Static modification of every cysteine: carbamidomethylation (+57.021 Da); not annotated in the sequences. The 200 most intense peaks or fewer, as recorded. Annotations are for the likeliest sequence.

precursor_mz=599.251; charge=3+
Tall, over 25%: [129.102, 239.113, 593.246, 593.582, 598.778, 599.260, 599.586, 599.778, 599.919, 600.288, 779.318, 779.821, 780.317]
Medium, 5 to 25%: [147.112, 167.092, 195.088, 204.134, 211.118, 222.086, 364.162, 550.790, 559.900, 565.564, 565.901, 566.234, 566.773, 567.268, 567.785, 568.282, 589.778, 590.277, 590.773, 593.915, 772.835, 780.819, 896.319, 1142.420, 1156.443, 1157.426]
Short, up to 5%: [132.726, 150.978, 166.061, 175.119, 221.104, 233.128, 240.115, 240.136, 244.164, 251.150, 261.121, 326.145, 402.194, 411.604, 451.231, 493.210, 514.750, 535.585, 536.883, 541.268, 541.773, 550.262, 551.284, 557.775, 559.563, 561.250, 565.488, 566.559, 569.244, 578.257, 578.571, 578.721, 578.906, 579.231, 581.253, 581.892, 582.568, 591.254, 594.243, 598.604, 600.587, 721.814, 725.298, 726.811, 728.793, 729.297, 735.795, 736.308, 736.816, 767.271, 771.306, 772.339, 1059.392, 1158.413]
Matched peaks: -
First choice: none found

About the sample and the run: This sample is of Homo sapiens origin. Sample details: strain: U2OS; treatment: untreated; time: 0 h; extract: His10-SUMO-2 conjugate purification (denaturing). Digestion protease: trypsin. Fragmentation used: HCD.